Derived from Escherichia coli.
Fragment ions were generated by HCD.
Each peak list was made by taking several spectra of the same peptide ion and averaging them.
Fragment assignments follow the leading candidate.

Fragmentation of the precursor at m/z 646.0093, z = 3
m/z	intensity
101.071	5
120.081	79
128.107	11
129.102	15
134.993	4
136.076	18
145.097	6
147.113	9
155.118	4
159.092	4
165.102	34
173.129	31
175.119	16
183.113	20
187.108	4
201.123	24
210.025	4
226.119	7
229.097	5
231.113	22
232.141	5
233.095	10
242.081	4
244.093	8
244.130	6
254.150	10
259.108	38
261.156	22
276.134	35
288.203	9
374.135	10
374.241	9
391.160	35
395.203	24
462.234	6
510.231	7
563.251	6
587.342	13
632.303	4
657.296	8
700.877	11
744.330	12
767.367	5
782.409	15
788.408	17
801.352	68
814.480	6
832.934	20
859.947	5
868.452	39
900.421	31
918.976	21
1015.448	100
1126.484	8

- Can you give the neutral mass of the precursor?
  Neutral mass = 3 × (m/z − 1.00728) = 1935.006 Da.

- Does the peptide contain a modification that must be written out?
  No, there is none to report.

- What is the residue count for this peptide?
  A total of 18 residues.

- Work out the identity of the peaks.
  129.10 -> y1-H2O | 136.08 -> Y immonium | 147.11 -> y1 | 173.13 -> a2 | 183.11 -> b2-H2O | 201.12 -> b2 | 244.13 -> y2-NH3 | 254.15 -> b3-H2O | 261.16 -> y2 | 374.24 -> y3 | 700.88 -> y13²⁺ | 782.41 -> y14²⁺ | 814.48 -> y8 | 832.93 -> y15²⁺ | 859.95 -> y16-NH3²⁺ | 868.45 -> y16²⁺ | 918.98 -> y17²⁺

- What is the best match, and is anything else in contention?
  1. VTATYSLRDDGGLNVINK | 99%

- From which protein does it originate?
  Outer membrane lipoprotein Blc (blc, P0A901), residues 60 to 77.

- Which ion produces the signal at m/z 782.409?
  Ion y14²⁺ is the peak at m/z 782.409: the last 14 residues (YSLRDDGGLNVINK), charge 2+.

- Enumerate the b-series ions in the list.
  b2.

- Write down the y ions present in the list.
  y1, y2, y3, y8, y13, y14, y15, y16 and y17.